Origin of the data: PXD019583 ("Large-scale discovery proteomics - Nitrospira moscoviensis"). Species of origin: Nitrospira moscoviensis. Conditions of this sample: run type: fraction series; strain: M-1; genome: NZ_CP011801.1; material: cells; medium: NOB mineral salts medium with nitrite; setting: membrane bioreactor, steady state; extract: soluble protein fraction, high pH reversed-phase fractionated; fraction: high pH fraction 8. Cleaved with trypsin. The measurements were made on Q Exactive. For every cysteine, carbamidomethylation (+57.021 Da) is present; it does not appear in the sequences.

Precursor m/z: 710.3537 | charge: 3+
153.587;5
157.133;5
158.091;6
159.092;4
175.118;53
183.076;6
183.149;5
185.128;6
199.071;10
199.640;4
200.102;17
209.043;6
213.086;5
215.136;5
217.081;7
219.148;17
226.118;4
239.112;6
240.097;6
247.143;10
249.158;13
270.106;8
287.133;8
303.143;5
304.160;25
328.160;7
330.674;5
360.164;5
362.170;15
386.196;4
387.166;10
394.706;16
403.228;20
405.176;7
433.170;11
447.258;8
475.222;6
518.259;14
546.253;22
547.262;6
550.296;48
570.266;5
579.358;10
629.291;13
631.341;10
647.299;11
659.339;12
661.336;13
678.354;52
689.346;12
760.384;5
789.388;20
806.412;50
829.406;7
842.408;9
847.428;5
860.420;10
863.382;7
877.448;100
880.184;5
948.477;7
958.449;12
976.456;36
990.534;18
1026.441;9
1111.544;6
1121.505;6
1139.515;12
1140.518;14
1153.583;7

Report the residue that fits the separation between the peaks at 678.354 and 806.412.
Gap of 128.058 observed, consistent with residue mass 128.059 for glutamine (Q).

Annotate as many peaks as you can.
157.133 -> internal IA-CO; 158.091 -> y1-NH3; 175.118 -> y1; 183.149 -> a2; 185.128 -> internal IA; 199.071 -> internal SE-H2O; 200.102 -> internal AQ; 213.086 -> internal PD; 215.136 -> internal LT; 217.081 -> internal SE; 219.148 -> internal FV-CO; 247.143 -> internal FV; 270.106 -> internal PDG; 287.133 -> y2-NH3; 304.160 -> y2; 328.160 -> internal AQQ; 330.674 -> y5-H2O 2+; 394.706 -> y6-H2O 2+; 403.228 -> y3; 433.170 -> internal PDGY; 518.259 -> a5; 546.253 -> b5; 550.296 -> y4; 631.341 -> a6; 647.299 -> internal PDGYLT; 659.339 -> b6; 678.354 -> y5; 760.384 -> b7; 789.388 -> y6-NH3; 806.412 -> y6; 829.406 -> b8-H2O; 860.420 -> y7-NH3; 877.448 -> y7; 958.449 -> b9-H2O; 976.456 -> b9; 990.534 -> y8; 1121.505 -> b10-H2O; 1139.515 -> b10; 1140.518 -> b10 isotope

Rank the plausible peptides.
LPDGYLTSEYIAQQFVER - 0.99

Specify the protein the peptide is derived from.
Uncharacterized protein (NITMOv2_0253, A0A0K2G7V1), residues 39 to 56.